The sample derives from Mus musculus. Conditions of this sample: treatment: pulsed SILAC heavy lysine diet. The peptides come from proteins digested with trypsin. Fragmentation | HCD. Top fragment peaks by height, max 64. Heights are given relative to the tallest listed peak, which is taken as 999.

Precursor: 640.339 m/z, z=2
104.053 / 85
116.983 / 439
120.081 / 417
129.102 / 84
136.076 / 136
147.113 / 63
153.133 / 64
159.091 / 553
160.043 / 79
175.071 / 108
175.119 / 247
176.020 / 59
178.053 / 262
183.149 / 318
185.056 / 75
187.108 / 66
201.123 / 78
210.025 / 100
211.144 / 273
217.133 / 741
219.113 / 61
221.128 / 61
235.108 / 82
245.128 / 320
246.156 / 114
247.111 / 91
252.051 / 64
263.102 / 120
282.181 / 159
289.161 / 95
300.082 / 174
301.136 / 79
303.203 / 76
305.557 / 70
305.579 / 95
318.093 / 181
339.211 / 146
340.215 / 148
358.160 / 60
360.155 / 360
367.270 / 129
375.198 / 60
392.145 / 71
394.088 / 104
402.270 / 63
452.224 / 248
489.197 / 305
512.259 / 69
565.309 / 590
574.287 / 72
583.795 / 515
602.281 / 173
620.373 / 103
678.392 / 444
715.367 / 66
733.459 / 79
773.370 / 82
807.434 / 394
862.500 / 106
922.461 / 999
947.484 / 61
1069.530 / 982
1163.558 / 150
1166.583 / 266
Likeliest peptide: IPFDEILYNR
P(correct): 99%
Chemical formula: C60H90N14O17; Calculated mass: 1278.6608 Da; Matched intensity: 64%; Backbone bonds with an ion: 9 of 9; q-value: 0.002; Cleavage: one end was not made by the enzyme; Order taken from the database: none
Annotation:
ion	m/z
F immonium	120.081
Y immonium	136.076
y1	175.119
a2	183.149
b2	211.144
PF-CO internal	217.133
FD-CO internal	235.108
PF internal	245.128
FD internal	263.102
y2	289.161
DEI internal	358.160
PFD internal	360.155
FDE internal	392.145
y3	452.224
PFDE internal	489.197
y4	565.309
a5	574.287
y9^2+	583.795
b5	602.281
y5	678.392
b6	715.367
y6	807.434
y7	922.461
y8	1069.530
y9	1166.583